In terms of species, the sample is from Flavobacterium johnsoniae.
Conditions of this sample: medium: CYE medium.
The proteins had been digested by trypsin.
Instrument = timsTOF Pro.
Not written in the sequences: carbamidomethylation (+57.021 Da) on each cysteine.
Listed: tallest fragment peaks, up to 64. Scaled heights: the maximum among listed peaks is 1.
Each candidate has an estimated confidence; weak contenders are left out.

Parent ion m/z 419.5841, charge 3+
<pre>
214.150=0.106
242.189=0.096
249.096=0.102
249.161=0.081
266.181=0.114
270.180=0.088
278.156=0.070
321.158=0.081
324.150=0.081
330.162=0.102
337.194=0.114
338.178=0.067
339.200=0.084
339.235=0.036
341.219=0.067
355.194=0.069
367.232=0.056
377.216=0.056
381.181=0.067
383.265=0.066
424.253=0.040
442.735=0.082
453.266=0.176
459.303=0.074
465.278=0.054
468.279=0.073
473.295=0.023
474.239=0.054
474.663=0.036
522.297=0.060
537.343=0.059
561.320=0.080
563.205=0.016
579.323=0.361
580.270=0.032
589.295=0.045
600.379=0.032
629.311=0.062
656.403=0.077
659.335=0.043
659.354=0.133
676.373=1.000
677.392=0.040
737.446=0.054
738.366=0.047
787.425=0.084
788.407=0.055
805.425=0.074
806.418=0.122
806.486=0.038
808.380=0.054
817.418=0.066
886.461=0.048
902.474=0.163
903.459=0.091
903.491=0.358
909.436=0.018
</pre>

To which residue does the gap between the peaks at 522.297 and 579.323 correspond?
The observed gap, 57.026, agrees with the residue mass of glycine (G), 57.021.

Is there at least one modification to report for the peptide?
No, none.

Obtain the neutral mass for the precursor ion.
M = (m/z − 1.00728) × 3 = 1255.730 Da.

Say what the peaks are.
mz,ion
321.158,y2-NH3
338.178,y2
339.200,PGAI internal
339.235,IKP internal
355.194,KPE internal
442.735,y8-H2O^2
468.279,IKPE internal
522.297,y4
579.323,y5
659.354,y6-NH3
676.373,y6
787.425,y7-H2O
788.407,y7-NH3
805.425,y7
806.486,b8
902.474,y8

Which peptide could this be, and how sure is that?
{"IIKPEPGAIYR": 0.99}

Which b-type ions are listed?
b8.

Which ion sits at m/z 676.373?
m/z 676.373: y6, the last 6 residues (PGAIYR), charge 1+.